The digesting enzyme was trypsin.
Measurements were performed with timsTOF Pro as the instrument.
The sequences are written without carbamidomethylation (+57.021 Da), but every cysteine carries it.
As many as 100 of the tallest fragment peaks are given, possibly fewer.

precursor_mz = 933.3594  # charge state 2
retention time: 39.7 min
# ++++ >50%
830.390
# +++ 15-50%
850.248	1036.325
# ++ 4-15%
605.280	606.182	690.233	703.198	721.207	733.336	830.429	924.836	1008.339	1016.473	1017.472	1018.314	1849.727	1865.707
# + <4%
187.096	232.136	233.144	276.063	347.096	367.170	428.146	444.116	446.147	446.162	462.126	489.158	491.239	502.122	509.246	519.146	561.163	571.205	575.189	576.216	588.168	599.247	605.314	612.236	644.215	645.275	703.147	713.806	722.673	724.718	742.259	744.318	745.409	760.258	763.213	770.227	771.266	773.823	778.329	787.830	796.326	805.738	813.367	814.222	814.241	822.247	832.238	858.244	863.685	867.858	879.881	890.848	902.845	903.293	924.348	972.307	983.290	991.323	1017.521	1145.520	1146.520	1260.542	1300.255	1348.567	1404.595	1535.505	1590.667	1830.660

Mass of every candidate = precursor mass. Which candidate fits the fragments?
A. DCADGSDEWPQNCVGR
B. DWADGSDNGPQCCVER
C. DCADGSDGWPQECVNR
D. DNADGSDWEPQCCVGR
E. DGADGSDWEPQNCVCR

A, which is DCADGSDEWPQNCVGR. Series b and y, matched ions: 19 for A, 0 for B, 10 for C, 3 for D and 0 for E.

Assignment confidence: confident, 99%
Labelled peaks:
232.136  y2+
491.239  y4+
605.280  y5+
733.336  y6+
830.390  y7+
1016.473  y8+
1145.520  y9+
1260.542  y10+
1404.595  y12+
1590.667  y14+
276.063  b2+
347.096  b3+
462.126  b4+
519.146  b5+
606.182  b6+
721.207  b7+
850.248  b8+
1036.325  b9+
1535.505  b13+
813.367  y7-NH3+
444.116  b4-H2O+
588.168  b6-H2O+
703.198  b7-H2O+
832.238  b8-H2O+
1018.314  b9-H2O+
1008.339  a9+
924.348  precursor-H2O++
924.836  precursor-NH3++
1865.707  precursor+
1017.472  y8+ isotope
1146.520  y9+ isotope